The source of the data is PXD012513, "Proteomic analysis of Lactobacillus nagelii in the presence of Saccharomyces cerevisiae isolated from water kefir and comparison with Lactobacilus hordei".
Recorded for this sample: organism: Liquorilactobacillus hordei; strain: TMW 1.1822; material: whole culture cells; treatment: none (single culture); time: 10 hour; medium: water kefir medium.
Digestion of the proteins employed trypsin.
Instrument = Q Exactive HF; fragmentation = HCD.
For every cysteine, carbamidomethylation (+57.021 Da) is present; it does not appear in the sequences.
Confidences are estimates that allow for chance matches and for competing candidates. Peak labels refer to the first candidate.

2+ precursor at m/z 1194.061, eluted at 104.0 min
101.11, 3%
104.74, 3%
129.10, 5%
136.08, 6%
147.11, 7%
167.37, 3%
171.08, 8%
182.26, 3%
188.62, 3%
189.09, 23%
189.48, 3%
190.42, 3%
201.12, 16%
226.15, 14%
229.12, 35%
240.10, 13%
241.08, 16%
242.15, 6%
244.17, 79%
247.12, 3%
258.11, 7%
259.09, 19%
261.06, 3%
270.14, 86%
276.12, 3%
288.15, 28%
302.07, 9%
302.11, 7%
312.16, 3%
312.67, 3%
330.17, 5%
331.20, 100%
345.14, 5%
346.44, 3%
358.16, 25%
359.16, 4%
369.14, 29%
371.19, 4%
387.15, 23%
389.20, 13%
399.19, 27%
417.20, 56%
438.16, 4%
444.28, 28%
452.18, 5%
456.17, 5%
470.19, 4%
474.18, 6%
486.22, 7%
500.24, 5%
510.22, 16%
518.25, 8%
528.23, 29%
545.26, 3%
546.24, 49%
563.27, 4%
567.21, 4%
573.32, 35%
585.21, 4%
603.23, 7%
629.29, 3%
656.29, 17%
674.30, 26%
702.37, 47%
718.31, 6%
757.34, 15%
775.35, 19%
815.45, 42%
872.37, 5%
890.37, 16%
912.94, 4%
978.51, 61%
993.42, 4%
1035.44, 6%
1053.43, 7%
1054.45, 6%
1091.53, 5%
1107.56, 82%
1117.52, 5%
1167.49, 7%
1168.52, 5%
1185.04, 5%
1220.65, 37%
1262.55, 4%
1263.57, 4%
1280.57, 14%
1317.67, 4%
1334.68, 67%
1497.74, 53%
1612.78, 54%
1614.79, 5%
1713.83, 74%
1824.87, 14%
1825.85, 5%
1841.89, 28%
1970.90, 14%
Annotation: 147.11: y1 | 244.17: y2 | 331.20: y3 | 444.28: y4 | 573.32: y5 | 702.37: y6 | 815.45: y7 | 978.51: y8 | 1107.56: y9 | 1220.65: y10 | 1334.68: y11 | 1497.74: y12 | 1612.78: y13 | 1713.83: y14 | 1841.89: y15 | 1970.90: y16 | 189.09: b2 | 288.15: b3 | 417.20: b4 | 546.24: b5 | 674.30: b6 | 775.35: b7 | 890.37: b8 | 1053.43: b9 | 1167.49: b10 | 1280.57: b11 | 129.10: y1-H2O | 226.15: y2-H2O | 1317.67: y11-NH3 | 1824.87: y15-NH3 | 912.94: y15-NH3 2+ | 171.08: b2-H2O | 270.14: b3-H2O | 399.19: b4-H2O | 528.23: b5-H2O | 656.29: b6-H2O | 757.34: b7-H2O | 872.37: b8-H2O | 1035.44: b9-H2O | 1262.55: b11-H2O | 389.20: a4 | 518.25: a5 | 1185.04: precursor-H2O 2+ | 201.12: internal TV | 229.12: internal VE | 240.10: internal EQ-H2O | 241.08: internal EE-H2O | 258.11: internal EQ | 259.09: internal EE | 312.16: internal TVE-H2O | 330.17: internal TVE | 345.14: internal QTD | 358.16: internal VEE | 359.16: internal EQT | 369.14: internal EEQ-H2O | 387.15: internal EEQ | 474.18: internal EQTD | 486.22: internal VEEQ | 101.11: immonium K | 136.08: immonium Y
Peptide call: STVEEQTDYNIEYLEELSPK
Assignment confidence: secure
Chemical formula: C104H159N23O41
Calculated monoisotopic mass: 2386.1064 Da
Backbone bonds with an ion: 18 of 19
Protein match: DNA-directed RNA polymerase subunit epsilon (rpoY, A0A3Q8C9W8)
Residues: 35-54
Taxon: Liquorilactobacillus hordei
Residues the ladder does not order: S1-T2